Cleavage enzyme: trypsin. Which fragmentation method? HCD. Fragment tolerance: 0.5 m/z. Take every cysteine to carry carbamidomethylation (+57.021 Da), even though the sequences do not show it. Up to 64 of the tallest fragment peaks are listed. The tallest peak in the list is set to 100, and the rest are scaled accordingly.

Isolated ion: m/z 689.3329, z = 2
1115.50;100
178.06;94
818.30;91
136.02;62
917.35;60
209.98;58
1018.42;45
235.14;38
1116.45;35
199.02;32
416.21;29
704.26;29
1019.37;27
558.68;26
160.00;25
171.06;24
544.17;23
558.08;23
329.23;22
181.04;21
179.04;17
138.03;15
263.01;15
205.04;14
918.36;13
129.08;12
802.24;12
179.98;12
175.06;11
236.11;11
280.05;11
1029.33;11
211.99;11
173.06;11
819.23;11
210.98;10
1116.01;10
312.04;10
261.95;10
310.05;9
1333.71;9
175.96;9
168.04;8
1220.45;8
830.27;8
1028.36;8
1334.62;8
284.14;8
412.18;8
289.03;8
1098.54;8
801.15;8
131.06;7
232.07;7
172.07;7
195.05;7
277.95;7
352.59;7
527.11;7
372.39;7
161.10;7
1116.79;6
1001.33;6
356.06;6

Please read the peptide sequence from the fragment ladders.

The neutral mass is 1376.651 Da for the 2+ precursor at m/z 689.3329.

y ions in order from the C-terminus, measured from water plus a proton (19.018):
y1 175.06: +156.04 = R
y2 232.07: +57.01 = G
y3 329.23: +97.16 = P
y4 416.21: +86.98 = S
y5 544.17: +127.96 = K/Q
y6 704.26: +160.09 = C(+57.02)
y7 818.30: +114.04 = N
y8 917.35: +99.05 = V
y9 1018.42: +101.07 = T
y10 1115.50: +97.08 = P
Delta mass, final y ion to intact peptide (MH+): 262.16 = a gap that may be D + F, or D + M(+15.99), or M + M, or V + Y (this step gives no order)

What the steps support is [gap 262.16]PTVNC(K/Q)SPGR; they leave the rest open.

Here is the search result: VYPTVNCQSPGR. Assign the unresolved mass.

- VY: calculated 262.132, observed 262.16
Whole peptide: calculated 1376.651 Da, measured 1376.651.

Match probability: 99%
Peak annotations: 1115.50 y10, 818.30 y7, 136.02 immonium Y, 917.35 y8, 1018.42 y9, 235.14 a2, 416.21 y4, 704.26 y6, 1019.37 y9 M+1, 558.68 y10++, 544.17 y5, 329.23 y3, 263.01 b2, 918.36 y8 M+1, 175.06 y1, 819.23 y7 M+1, 312.04 y3-NH3, 1098.54 y10-NH3, 801.15 y7-NH3, 232.07 y2, 352.59 y6++, 527.11 y5-NH3, 1001.33 y9-NH3